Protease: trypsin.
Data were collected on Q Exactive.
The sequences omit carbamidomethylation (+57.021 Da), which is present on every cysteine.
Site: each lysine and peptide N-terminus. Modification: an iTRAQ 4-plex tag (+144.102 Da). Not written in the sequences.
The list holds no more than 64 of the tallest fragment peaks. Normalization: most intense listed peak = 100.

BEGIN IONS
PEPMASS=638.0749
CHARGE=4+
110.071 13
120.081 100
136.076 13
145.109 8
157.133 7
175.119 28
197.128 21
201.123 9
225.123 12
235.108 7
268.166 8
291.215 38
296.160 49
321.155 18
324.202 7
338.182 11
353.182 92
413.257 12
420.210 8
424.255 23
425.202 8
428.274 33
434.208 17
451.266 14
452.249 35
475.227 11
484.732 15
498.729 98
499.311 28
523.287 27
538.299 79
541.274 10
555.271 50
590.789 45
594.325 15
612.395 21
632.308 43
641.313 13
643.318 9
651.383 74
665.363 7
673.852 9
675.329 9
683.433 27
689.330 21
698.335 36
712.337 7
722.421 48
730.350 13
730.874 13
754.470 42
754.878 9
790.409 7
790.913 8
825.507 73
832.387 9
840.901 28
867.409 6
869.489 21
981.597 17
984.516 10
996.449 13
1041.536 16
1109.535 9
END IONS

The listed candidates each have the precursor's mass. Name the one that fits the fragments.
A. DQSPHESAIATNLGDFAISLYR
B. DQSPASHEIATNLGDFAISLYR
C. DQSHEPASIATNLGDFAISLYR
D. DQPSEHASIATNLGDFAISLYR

Answer: B (DQSPASHEIATNLGDFAISLYR).

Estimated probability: 0.99
Fragment ions:
ion	m/z
H immonium	110.07
F immonium	120.08
Y immonium	136.08
cleaved tag	145.11
y1	175.12
int. IS	201.12
y2-NH3	321.16
y2	338.18
b7-H2O 2+	425.20
b7 2+	434.21
y3	451.27
b3	475.23
b8 2+	498.73
y4	538.30
y20 4+	541.27
b9 2+	555.27
b10 2+	590.79
b11-H2O 2+	632.31
b11 2+	641.31
b5	643.32
y5	651.38
b12-H2O 2+	689.33
b12 2+	698.34
b6-H2O	712.34
y6	722.42
b6	730.35
b13 2+	754.88
b15-NH3 2+	832.39
b15 2+	840.90
b7	867.41
y7	869.49
y8	984.52
b8	996.45
y9	1041.54
b9	1109.54